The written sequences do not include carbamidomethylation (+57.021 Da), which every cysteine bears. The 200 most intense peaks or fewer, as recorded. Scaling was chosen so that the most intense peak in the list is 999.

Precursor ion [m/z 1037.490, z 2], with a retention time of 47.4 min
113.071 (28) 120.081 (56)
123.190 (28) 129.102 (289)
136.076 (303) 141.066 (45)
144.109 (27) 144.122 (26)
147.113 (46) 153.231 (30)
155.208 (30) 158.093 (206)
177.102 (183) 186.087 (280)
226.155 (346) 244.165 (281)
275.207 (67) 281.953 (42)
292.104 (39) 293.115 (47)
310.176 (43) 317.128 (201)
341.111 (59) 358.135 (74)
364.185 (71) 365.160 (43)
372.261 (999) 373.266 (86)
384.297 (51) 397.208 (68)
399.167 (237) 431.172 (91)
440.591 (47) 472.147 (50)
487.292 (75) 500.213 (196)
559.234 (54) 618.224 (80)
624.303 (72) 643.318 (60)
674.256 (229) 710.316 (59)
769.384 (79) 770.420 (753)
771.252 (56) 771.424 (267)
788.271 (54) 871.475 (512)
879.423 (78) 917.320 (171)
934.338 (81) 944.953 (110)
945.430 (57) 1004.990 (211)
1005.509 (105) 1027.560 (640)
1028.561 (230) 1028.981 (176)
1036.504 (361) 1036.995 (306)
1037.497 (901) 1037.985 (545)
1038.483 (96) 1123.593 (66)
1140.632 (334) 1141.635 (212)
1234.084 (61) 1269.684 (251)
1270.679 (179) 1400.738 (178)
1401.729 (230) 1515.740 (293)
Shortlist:
1) NAMNQDMEIGVTPWDPKK - 99%
Modified residues: none
Formula: C89H140N24O29S2
Theoretical neutral mass: 2072.9659 Da
Source protein: G protein-activated inward rectifier potassium channel 4 (KCNJ5, P48544)
Order not shown by the fragments: N1-A2, G10-V11, P13-W14
Peak identities: 372.261 y3, 1037.497 parent 2+, 770.420 y6, 1027.560 y9, 871.475 y7, 226.155 internal-PK, 1140.632 y10, 1515.740 y13, 129.102 y1-H2O, 186.087 b2, 771.424 y6 iso1, 1269.684 y11, 399.167 internal-PWD, 1028.561 y9 iso1, 674.256 b6, 1141.635 y10 iso1, 158.093 a2, 317.128 b3, 500.213 internal-TPWD, 1270.679 y11 iso1, 1400.738 y12, 1028.981 parent-NH3 2+, 917.320 b8-NH3, 944.953 y16 2+, 431.172 b4, 373.266 y3 iso1, 934.338 b8, 879.423 y15 2+, 487.292 y4, 358.135 internal-NQD, 275.207 y2, 559.234 b5, 788.271 b7-NH3, 147.113 y1

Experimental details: Species of origin: Homo sapiens. For digestion, trypsin was used. The fragments were produced by HCD.